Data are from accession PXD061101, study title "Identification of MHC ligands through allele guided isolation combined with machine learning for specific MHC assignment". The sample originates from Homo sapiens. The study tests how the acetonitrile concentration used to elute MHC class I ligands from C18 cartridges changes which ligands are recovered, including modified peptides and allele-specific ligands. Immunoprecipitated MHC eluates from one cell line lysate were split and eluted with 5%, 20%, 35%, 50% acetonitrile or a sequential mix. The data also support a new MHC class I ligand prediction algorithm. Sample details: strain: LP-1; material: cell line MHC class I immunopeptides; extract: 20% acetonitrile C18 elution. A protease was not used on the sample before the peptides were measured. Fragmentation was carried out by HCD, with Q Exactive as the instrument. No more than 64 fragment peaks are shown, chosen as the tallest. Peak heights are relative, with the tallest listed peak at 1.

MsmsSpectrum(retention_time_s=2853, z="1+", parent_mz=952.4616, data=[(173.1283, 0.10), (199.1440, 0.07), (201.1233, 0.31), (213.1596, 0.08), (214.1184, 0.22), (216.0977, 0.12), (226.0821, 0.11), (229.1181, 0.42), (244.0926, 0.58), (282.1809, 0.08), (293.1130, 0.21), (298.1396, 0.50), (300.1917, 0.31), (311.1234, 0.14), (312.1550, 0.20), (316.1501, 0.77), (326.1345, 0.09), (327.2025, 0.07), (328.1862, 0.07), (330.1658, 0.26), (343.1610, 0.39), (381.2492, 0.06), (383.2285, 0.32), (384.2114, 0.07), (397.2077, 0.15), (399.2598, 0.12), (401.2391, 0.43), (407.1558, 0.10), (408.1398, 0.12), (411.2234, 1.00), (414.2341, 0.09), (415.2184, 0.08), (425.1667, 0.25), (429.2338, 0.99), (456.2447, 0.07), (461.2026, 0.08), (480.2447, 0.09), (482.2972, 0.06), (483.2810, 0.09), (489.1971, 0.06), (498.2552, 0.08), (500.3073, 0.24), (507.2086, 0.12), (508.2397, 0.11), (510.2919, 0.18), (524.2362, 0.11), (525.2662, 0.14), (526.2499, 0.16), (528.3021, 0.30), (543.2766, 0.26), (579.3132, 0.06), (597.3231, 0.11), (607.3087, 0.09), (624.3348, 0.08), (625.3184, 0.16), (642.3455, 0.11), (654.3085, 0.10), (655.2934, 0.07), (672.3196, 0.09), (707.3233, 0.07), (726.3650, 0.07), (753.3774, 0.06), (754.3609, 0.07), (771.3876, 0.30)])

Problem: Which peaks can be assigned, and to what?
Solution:
311.1234: y2 +EY
425.1667: y3 +N
524.2362: y4 +V
229.1181: b2 +VE
316.1501: b3 +S
429.2338: b4 +L
528.3021: b5 +V
642.3455: b6 +N
771.3876: b7 +E
293.1130: y2-H2O
407.1558: y3-H2O
507.2086: y4-NH3
707.3233: y6-NH3
411.2234: b4-H2O
510.2919: b5-H2O
624.3348: b6-H2O
625.3184: b6-NH3
753.3774: b7-H2O
754.3609: b7-NH3
201.1233: a2
401.2391: a4
500.3073: a5
213.1596: int LV
214.1184: int VN
216.0977: int NE-CO
226.0821: int NE-H2O
244.0926: int NE
282.1809: int SLV-H2O
300.1917: int SLV
312.1550: int ESL-H2O
327.2025: int LVN
330.1658: int ESL
343.1610: int VNE
414.2341: int SLVN
456.2447: int LVNE

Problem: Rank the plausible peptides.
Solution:
- VESLVNEY (very strong, 99%)

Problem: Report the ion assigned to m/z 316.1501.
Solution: The signal at m/z 316.1501 corresponds to b3, namely the first 3 residues (VES), charge 1+.